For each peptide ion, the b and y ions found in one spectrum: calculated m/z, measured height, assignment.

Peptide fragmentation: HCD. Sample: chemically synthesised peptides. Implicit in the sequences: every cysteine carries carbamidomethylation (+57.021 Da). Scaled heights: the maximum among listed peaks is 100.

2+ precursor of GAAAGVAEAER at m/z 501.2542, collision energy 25
129.066 14 b2
175.119 3 y1
200.103 57 b3
271.140 28 b4
304.162 3 y2
328.162 16 b5
337.677 2 y6(2+)
366.188 3 y7(2+)
375.199 11 y3
401.706 11 y8(2+)
427.230 20 b6
437.225 14 y9(2+)
498.267 5 b7
504.241 23 y4
575.278 93 y5
627.310 2 b8
674.347 24 y6
731.368 100 y7
802.405 34 y8
873.442 10 y9

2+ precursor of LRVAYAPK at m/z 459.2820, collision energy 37
147.113 32 y1
244.166 76 y2
270.192 9 b2
315.203 6 y3
369.261 3 b3
440.298 21 b4
603.361 67 b5
648.372 3 y6
674.398 100 b6

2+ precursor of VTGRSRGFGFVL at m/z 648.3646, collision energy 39
132.102 98 y1
201.123 100 b2
231.170 79 y2
258.145 57 b3
329.193 40 b6(2+)
414.246 19 b4
459.749 36 b9(2+)
519.796 81 y9(2+)
533.283 98 b10(2+)
548.307 50 y10(2+)
582.817 74 b11(2+)
598.830 33 y11(2+)
639.350 71 y6
714.401 17 b7
795.451 19 y7
882.483 43 y8

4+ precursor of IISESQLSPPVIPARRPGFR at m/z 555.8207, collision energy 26
227.175 15 b2
314.207 3 b3
454.942 15 y12(3+)
483.953 11 y13(3+)
521.647 6 y14(3+)
530.282 2 b5
564.334 4 y15(3+)
593.344 20 y16(3+)
633.383 6 y11(2+)
636.359 7 y17(3+)
658.341 2 b6
665.369 100 y18(3+)
681.909 30 y12(2+)
703.064 10 y19(3+)
725.425 24 y13(2+)
781.968 10 y14(2+)
845.997 2 y15(2+)
889.513 4 y16(2+)